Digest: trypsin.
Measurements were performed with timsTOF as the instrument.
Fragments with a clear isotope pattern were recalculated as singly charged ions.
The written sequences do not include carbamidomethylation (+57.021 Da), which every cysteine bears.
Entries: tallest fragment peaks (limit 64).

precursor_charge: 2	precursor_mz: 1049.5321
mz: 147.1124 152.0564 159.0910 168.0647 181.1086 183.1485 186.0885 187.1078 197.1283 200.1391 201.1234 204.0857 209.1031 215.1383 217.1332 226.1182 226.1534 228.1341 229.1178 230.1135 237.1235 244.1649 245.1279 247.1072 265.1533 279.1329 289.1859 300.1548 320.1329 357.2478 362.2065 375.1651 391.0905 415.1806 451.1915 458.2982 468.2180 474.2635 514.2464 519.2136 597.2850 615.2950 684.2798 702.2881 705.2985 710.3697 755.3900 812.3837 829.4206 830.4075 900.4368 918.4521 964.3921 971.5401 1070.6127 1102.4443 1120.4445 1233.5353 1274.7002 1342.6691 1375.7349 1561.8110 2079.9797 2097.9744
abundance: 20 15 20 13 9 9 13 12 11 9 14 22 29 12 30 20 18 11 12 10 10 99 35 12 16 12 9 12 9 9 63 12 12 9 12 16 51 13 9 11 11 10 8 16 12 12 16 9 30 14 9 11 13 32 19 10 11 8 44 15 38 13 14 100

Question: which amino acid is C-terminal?
Lysine, symbol K.

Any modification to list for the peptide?
Modifications to report: none.

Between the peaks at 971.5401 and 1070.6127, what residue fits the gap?
The residue mass of valine (V) is 99.0684, which matches the gap of 99.0726.

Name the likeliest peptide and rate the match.
YTQGSWTGFVGEDLVTIPK, 0.99

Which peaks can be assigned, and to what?
y1 147.1124
imm W 159.0910
y2-H2O 226.1534
a2 237.1235
y2 244.1649
b2-H2O 247.1072
y3 357.2478
b3-H2O 375.1651
GEDL internal 415.1806
y4 458.2982
b5-H2O 519.2136
b6-H2O 705.2985
y9 971.5401
y10 1070.6127
y12 1274.7002
y13 1375.7349
y14 1561.8110

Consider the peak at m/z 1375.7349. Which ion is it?
That peak, m/z 1375.7349, is y13: the last 13 residues (TGFVGEDLVTIPK), charge 1+.